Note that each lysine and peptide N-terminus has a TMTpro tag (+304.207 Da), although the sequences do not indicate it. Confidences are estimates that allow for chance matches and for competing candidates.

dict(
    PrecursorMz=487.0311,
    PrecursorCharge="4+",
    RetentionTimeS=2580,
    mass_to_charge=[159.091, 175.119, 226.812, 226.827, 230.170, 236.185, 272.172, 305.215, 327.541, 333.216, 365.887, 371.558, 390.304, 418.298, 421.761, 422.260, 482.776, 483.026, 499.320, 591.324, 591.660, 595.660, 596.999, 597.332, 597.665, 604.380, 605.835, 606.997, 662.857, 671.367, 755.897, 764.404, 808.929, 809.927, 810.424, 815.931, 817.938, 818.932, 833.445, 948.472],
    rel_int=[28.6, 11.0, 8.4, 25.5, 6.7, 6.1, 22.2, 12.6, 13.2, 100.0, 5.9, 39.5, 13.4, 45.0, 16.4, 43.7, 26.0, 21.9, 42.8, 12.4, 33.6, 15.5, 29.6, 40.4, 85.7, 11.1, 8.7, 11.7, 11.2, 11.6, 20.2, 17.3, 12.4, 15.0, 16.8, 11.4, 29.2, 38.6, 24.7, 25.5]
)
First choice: LWNDDHKRPR
Confidence: 99%
Not ruled out: -
Molecular formula: C74[13C]14H139N23[15N]4O22; Error: +0.7 ppm; Share of listed intensity explained: 51%; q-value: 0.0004; Stretches of unproven order: N3-D4, H6-R8
Fragment annotation: {"159.091": "immonium W", "175.119": "y1", "272.172": "y2", "305.215": "intact tag", "333.216": "y5+++", "371.558": "y6+++", "390.304": "a1", "418.298": "b1", "482.776": "prec-NH3++++", "483.026": "prec-NH3++++ isotope", "499.320": "y5++", "604.380": "b2", "605.835": "y7-NH3++", "662.857": "y8-NH3++", "671.367": "y8++", "755.897": "y9-NH3++", "764.404": "y9++", "833.445": "b4", "948.472": "b5"}

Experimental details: Peptides were produced with trypsin as the protease. Note that the instrument was Orbitrap Fusion Lumos.